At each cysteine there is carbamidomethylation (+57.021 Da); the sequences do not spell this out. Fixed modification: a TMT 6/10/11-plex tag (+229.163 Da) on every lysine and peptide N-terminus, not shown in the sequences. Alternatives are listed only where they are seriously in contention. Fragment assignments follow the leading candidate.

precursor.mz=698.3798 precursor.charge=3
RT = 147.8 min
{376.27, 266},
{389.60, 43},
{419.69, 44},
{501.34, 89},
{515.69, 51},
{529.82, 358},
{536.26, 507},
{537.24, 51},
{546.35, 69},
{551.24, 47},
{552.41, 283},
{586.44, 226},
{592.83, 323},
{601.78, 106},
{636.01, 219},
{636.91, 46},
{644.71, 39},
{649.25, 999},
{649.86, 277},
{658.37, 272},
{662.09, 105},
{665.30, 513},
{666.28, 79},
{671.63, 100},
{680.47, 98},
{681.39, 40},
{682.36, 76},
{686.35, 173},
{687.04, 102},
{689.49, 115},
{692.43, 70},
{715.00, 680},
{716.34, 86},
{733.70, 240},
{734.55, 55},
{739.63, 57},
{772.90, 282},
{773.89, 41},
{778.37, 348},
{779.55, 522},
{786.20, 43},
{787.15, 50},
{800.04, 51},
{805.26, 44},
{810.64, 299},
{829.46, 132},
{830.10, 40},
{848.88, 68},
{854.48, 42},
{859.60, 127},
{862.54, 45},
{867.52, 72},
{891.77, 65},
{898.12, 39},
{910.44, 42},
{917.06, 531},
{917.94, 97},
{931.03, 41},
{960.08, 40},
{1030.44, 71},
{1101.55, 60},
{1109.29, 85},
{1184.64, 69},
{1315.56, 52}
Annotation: 376.27 (y1+), 536.26 (y2+), 665.30 (y3+), 778.37 (y4+), 586.44 (b3+), 1030.44 (b7+), 515.69 (b7++), 1101.55 (b8+), 551.24 (b8++), 601.78 (b9++), 1315.56 (b10+), 658.37 (b10++), 715.00 (b11++), 779.55 (b12++), 859.60 (b13++), 1184.64 (b9-H2O+), 592.83 (b9-H2O++), 649.25 (b10-H2O++), 537.24 (y2+ M+1), 666.28 (y3+ M+1)
Match: LQDEDTVATLLECK
Posterior probability: 0.99
Theoretical neutral mass: 2092.1128 Da | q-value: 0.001 | Termini: one end was not made by the enzyme | Order taken from the database: L1-D3, E4-V7

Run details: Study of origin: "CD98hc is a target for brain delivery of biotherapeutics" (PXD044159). The sample originates from Homo sapiens. Protein cleavage by trypsin. Instrument: Orbitrap Fusion; fragmentation: CID. Fragment masses are of low resolution, good to about 0.5 m/z.